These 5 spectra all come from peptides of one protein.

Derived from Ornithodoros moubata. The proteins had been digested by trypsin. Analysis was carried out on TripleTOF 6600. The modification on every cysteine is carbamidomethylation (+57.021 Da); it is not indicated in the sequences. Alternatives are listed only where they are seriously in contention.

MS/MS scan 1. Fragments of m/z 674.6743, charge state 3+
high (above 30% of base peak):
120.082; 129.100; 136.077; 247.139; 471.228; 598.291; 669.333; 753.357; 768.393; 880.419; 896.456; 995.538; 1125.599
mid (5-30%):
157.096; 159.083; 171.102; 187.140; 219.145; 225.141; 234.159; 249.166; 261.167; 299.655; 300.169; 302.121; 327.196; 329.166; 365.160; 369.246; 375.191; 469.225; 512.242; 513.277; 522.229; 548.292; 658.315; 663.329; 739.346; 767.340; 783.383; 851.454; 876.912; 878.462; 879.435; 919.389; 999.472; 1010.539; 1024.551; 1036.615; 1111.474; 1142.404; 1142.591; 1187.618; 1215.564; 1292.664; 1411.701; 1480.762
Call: VFYDGQGIFVQVAPYYR (99%)
Peak assignments: F immonium (120.082); Y immonium (136.077); a2+ (219.145); b2+ (247.139); y4++ (299.655); y4+ (598.291); y5+ (669.333); b7+ (767.340); y6+ (768.393); y7-NH3+ (879.435); b8+ (880.419); y7+ (896.456); y8+ (995.538); y9+ (1142.591); y13-NH3+ (1480.762)

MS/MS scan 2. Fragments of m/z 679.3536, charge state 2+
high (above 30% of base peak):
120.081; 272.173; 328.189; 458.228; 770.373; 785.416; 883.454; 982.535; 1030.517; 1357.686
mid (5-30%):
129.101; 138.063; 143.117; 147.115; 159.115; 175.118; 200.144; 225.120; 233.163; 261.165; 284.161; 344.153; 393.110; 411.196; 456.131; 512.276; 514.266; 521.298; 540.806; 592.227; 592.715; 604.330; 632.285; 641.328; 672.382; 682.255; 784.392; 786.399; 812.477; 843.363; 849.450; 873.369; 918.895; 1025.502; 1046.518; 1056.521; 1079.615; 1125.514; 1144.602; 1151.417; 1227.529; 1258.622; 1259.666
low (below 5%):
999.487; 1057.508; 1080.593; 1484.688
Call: VDLFLEEDLHK (99%)
Peak assignments: F immonium (120.081); y1-H2O+ (129.101); y1+ (147.115); b3+ (328.189); y4+ (512.276); y5+ (641.328); y6+ (770.373); y7+ (883.454); y8+ (1030.517); b9-H2O+ (1056.521); y10+ (1258.622)

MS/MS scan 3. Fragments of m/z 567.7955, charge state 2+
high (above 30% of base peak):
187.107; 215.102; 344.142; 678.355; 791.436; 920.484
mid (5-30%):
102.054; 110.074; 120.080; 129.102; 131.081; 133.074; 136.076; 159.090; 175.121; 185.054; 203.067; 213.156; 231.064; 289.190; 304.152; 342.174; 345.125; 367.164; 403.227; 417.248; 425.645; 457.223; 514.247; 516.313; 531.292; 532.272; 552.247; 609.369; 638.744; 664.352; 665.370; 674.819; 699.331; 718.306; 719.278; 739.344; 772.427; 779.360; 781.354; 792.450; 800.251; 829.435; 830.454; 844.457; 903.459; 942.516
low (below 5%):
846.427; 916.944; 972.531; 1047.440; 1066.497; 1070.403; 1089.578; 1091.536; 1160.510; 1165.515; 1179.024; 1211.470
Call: DVELFNIER (90%)
Peak assignments: E immonium (102.054); F immonium (120.080); y1+ (175.121); a2+ (187.107); b2+ (215.102); b3+ (344.142); y3+ (417.248); b4+ (457.223); y4+ (531.292); y5+ (678.355); y6+ (791.436); y7-NH3+ (903.459); y7+ (920.484)

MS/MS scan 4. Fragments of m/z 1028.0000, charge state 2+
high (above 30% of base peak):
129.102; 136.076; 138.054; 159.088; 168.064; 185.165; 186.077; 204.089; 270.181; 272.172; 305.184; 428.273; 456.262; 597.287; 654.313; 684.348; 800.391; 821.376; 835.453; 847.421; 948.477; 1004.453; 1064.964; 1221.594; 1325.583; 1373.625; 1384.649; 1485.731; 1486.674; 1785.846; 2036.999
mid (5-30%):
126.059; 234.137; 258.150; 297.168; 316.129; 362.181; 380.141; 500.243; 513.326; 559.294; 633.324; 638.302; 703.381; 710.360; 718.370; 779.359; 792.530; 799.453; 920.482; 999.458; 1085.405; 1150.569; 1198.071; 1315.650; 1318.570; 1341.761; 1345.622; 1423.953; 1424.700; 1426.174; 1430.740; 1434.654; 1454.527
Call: GVLWNTYCLTHLYEASK (99%)
Peak assignments: a2+ (129.102); Y immonium (136.076); b3+ (270.181); y3+ (305.184); b4+ (456.262); y5+ (597.287); b6-NH3+ (654.313); y6+ (710.360); y13++ (800.391); y7+ (847.421); y8+ (948.477); y10+ (1221.594); b11+ (1345.622); y11+ (1384.649); y12+ (1485.731); y14+ (1785.846)

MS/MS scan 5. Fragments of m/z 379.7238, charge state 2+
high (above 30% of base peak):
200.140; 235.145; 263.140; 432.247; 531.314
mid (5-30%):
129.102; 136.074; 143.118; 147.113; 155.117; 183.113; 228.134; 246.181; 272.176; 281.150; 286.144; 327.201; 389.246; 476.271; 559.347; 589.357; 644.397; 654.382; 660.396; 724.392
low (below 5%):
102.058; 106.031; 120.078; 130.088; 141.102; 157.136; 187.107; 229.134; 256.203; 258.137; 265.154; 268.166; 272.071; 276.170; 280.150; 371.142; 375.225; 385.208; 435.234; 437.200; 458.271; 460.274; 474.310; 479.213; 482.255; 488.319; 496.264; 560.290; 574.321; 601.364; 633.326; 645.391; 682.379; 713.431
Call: NLVGEVK (99%)
Peak assignments: y1-H2O+ (129.102); y1-NH3+ (130.088); y1+ (147.113); a2+ (200.140); b2+ (228.134); y2+ (246.181); b3+ (327.201); y3+ (375.225); int. VGEV (385.208); y4+ (432.247); y5+ (531.314); y6+ (644.397)

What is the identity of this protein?
Vitellogenin-1 (A0A1Z5LIL2).

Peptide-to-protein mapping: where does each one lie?
NLVGEVK (397-403), VDLFLEEDLHK (556-566), GVLWNTYCLTHLYEASK (826-842), DVELFNIER (1053-1061), VFYDGQGIFVQVAPYYR (1079-1095).

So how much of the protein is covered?
61 of 1245 residues (5%).